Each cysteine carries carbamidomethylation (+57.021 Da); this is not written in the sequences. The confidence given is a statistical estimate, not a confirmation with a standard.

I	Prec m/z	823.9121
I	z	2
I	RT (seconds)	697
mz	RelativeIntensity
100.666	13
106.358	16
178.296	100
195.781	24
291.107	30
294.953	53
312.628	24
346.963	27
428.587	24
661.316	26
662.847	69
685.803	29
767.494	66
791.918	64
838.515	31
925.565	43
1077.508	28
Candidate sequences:
- (ac)-M(ox)TENSTSAPAAKPKR, possible
Peaks accounted for:
767.494,y7
791.918,prec-CH4SO²⁺
838.515,y8
925.565,y9

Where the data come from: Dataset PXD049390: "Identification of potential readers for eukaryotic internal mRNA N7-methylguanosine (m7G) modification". Taxon: Homo sapiens. Proteins were cut into peptides with trypsin. The mass spectrometer used for acquisition was Orbitrap Fusion Lumos.